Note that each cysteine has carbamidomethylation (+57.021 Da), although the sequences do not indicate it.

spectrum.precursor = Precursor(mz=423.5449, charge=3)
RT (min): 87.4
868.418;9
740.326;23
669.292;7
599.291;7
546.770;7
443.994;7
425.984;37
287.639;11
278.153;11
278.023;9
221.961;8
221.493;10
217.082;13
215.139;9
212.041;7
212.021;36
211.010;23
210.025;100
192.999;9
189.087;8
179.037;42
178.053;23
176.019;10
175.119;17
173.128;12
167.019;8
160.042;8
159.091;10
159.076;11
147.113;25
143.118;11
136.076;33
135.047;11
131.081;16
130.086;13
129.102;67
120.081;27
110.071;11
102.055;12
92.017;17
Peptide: ASELKAFDEMK
Probability correct: 0.99
Also possible: none found
PTMs: none
Chemical formula: C55H89N13O19S
Precursor error: +0.8 ppm
Bond coverage: 7 of 10
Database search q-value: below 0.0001
Precursor neutral mass: 1267.613 Da
Residues the ladder does not order: E3-L4, F7-E9
Identified fragments:
868.418;9 y7
740.326;23 y6
669.292;7 y5
599.291;7 y10^2
546.770;7 y9-18^2
443.994;7 n/a
425.984;37 n/a
287.639;11 n/a
278.153;11 y2
278.023;9 n/a
221.961;8 n/a
221.493;10 n/a
217.082;13 n/a
215.139;9 n/a
212.041;7 n/a
212.021;36 n/a
211.010;23 n/a
210.025;100 n/a
192.999;9 n/a
189.087;8 n/a
179.037;42 n/a
178.053;23 n/a
176.019;10 n/a
175.119;17 n/a
173.128;12 n/a
167.019;8 n/a
160.042;8 n/a
159.091;10 n/a
159.076;11 b2
147.113;25 y1
143.118;11 n/a
136.076;33 n/a
135.047;11 n/a
131.081;16 a2
130.086;13 y1-17
129.102;67 y1-18
120.081;27 F immonium
110.071;11 n/a
102.055;12 E immonium
92.017;17 n/a

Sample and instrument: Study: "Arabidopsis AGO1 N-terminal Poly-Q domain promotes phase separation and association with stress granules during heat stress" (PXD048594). Biological source: Arabidopsis thaliana. GFP-AGO1 was immunoprecipitated from Arabidopsis seedlings after 1 h heat stress at 37°C and its interacting proteins were identified by mass spectrometry. Enrichment was measured against Col-0 and GFP-only control IPs. Digestion of the proteins employed trypsin. These spectra were measured on Q Exactive Plus.